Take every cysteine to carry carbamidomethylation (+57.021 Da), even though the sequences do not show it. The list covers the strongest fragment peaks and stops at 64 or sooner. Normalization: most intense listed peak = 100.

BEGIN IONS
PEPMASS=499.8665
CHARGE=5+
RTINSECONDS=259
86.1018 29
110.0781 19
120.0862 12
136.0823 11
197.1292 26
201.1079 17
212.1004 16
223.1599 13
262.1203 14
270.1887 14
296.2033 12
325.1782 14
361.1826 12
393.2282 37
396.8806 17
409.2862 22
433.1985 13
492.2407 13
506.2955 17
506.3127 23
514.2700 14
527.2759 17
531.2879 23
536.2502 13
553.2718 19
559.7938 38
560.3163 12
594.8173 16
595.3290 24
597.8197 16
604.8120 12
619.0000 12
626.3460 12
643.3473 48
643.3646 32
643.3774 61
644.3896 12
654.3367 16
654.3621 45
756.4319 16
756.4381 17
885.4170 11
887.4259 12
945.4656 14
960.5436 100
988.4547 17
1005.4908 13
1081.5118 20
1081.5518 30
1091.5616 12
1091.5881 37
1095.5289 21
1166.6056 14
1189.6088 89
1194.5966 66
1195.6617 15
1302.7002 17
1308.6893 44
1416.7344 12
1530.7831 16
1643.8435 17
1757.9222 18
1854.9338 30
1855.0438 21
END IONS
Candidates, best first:
1. VPVIYEENHLLPMGFIHLAFR, near certain
Modifications: none
Molecular formula: C119H179N29O28S
Calculated mass: 2494.3195 Da
Precursor error: -9.4 ppm
Intensity explained: 40%
Cleavages seen: 11 of 20
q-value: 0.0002
Taxon: Helicobacter pylori
Measured neutral mass: 2494.296 Da
Order taken from the database: V1-P2, V3-I4, Y5-H9, G14-F15, A19-R21
Peak identities: 960.5436 y8+, 1189.6088 y20-H2O++, 1194.5966 b10+, 654.3621 b11++, 393.2282 y3+, 1091.5881 y9+, 643.3646 y5+, 197.1292 b2+, 506.3127 y4+, 409.2862 b4+, 1081.5118 b9+, 396.8806 y10+++, 756.4381 y6+, 597.8197 b10++, 594.8173 y10++, 1091.5616 y18-H2O++, 626.3460 y5-NH3+

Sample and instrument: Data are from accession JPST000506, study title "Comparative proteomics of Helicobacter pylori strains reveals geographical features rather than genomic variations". Conditions of this sample: organism: Helicobacter pylori. Enzyme used for proteolysis: trypsin.